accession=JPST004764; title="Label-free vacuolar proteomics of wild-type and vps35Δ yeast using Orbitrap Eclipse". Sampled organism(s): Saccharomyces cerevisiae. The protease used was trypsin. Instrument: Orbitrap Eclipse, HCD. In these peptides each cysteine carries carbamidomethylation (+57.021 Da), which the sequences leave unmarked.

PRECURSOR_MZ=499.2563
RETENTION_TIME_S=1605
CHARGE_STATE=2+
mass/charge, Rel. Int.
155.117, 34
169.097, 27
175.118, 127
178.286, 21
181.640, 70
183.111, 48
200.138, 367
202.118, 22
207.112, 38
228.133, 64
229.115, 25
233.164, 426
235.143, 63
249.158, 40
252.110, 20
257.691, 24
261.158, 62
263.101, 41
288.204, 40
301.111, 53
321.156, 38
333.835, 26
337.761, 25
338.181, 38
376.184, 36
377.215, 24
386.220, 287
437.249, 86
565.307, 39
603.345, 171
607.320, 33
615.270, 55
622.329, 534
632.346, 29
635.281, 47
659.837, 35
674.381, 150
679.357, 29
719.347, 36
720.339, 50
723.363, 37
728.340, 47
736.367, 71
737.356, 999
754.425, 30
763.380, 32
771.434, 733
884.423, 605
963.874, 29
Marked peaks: y(1) (175.12), y(2) (338.18), y(3) (437.25), y(4) (565.31), y(5) (622.33), y(6) (737.36), y(7) (884.42), b(2) (261.16), b(3) (376.18), y(2)-17 (321.16), y(6)-18 (719.35), a(2) (233.16), int QV-28 (200.14), int QV (228.13), int FD (263.10), int DGQ (301.11)
Assignment: IFDGQVYR
Chance of being right: 99%
Modifications: none | Elemental formula: C46H68N12O13 | Calculated mass: 996.5029 Da | Mass error: -4.8 ppm | Explained intensity: 60% | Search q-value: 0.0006 | Source protein: Protein disulfide-isomerase EUG1 (EUG1, P32474) | Species: Saccharomyces cerevisiae | Measured neutral mass: 996.498 Da